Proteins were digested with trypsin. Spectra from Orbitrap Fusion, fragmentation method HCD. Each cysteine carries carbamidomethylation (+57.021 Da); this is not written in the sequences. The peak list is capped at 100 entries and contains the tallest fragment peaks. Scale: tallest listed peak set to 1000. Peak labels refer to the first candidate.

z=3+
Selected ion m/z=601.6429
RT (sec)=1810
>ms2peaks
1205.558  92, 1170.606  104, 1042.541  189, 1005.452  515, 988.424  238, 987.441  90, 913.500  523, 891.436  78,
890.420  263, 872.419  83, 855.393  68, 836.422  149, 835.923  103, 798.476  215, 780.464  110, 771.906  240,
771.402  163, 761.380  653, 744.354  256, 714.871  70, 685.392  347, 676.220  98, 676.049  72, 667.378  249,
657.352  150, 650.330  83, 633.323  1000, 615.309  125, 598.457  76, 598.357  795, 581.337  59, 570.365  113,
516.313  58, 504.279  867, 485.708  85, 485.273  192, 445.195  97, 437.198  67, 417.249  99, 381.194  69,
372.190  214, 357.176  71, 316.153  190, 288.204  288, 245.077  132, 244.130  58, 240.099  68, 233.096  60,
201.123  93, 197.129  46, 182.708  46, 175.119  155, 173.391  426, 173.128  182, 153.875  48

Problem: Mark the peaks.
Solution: y1+ +R 175.119, y2+ +I 288.204, y3+ +E 417.249, y4+ +S 504.279, y5+ +E 633.323, y6+ +Q 761.380, y6++ 381.194, y7+ +E 890.420, y8+ +D 1005.452, y10+ +SL 1205.558, b2+ +KD 244.130, b3+ +Q 372.190, b4+ +L 485.273, b5+ +I 598.357, b6+ +S 685.392, b7+ +L 798.476, b8+ +D 913.500, b9+ +E 1042.541, b10+ +Q 1170.606, b11++ +E 650.330, y5-H2O+ 615.309, y6-NH3+ 744.354, y7-H2O+ 872.419, y7-NH3++ 437.198, y8-H2O+ 987.441, y8-NH3+ 988.424, y13-H2O++ 771.402, b5-NH3+ 581.337, b6-H2O+ 667.378, b7-H2O+ 780.464, a5+ 570.365, int IS-CO 173.128, int IS 201.123, int DE 245.077, int SLD 316.153, int DQL 357.176, int SLDE 445.195, y13-H2O++ iso1 771.906

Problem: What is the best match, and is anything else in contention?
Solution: KDQLISLDEQESEIR 99%